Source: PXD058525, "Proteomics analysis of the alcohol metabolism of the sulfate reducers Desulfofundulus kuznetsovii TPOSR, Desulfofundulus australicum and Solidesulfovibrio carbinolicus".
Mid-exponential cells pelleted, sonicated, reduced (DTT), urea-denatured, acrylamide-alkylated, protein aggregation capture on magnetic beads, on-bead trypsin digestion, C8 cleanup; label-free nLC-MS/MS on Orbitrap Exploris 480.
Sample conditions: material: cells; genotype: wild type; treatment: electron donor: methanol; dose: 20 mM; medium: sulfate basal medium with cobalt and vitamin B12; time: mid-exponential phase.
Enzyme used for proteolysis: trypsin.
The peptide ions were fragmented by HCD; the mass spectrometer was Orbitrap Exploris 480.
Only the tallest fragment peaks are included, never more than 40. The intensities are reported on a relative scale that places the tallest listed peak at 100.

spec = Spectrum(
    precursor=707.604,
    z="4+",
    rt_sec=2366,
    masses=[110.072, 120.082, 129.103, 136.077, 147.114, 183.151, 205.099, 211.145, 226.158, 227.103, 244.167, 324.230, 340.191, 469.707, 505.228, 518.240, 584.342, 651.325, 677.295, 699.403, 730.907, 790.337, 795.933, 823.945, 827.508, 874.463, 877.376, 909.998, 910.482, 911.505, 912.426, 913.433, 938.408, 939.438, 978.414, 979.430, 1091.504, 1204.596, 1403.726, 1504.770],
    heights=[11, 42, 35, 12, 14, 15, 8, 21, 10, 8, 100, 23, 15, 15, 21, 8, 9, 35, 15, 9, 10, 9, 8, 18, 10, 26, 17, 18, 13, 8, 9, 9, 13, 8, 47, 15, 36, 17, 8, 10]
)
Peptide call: DGKDGFGFNAATGEYEDLIKAGVIDPK (confidence 0.90)
Chemical formula: C126H191N31O43 | Theoretical neutral mass: 2826.3712 Da | Cleavages seen: 10 of 26 | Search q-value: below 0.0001 | Stretches of unproven order: D1-G7, F8-N9, G13-E14, Y15-I19, A21-D25
Fragment annotation: y(1) at 147.114, y(2) at 244.167, y(7) at 699.403, y(8) at 827.508, y(13)^2 at 730.907, y(15)^2 at 823.945, y(16)^2 at 874.463, y(17)^2 at 909.998, b(7) at 677.295, b(9) at 938.408, b(9)^2 at 469.707, b(10)^2 at 505.228, y(1)-H2O at 129.103, y(2)-H2O at 226.158, b(21)-H2O^2 at 1091.504, internal GF at 205.099, imm. F at 120.082, imm. Y at 136.077